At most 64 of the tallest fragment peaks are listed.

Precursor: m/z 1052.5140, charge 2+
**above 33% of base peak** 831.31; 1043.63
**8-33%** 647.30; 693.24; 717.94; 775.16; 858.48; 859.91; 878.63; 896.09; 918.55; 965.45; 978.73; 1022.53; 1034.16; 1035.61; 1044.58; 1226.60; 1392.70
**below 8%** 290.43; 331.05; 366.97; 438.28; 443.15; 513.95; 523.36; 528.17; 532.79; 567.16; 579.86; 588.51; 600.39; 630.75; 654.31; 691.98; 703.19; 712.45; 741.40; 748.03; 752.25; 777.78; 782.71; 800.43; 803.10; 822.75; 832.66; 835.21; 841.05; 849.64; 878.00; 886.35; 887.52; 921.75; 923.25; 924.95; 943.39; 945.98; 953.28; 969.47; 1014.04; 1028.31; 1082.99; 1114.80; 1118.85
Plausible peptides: {"LAEELRQEQEHSQHVDR": "99%"}
Modifications: none; Molecular formula: C86H138N30O32; Calculated mass: 2103.0093 Da; Precursor error: +1.9 ppm; Bond coverage: 10 of 16; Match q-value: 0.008; Protein match: Myosin-4 (unc-54, P02566); Location: 1774-1790
Peaks accounted for: 443.15 is b_4, 654.31 is y_5, 712.45 is b_6, 741.40 is y_6, 775.16 is y_12 2+, 831.31 is y_13 2+, 858.48 is b_14 2+, 878.63 is y_7, 896.09 is y_14 2+, 965.45 is b_16 2+, 969.47 is b_8, 1043.63 is precursor-H2O 2+, 1226.60 is b_10, 1392.70 is y_11

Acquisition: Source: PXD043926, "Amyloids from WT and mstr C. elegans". The sample under study is from Caenorhabditis elegans. Young adult worms homogenized in NP-40 lysis buffer, Benzonase-treated; insoluble pellet washed, amyloids recovered in water washes and salted out with 200 mM NaCl; trypsin and chymotrypsin digestion; Orbitrap Fusion Lumos LC-MS/MS. Experimental condition: strain: N2; genotype: wild type; material: whole worms; time: young adult; extract: amyloid enrichment (water-recovered, NaCl-precipitated insoluble fraction). Digest: trypsin. The peptide ions were fragmented by HCD; the mass spectrometer was Orbitrap Fusion Lumos. Low-resolution MS/MS; allow 0.5 m/z on fragment masses.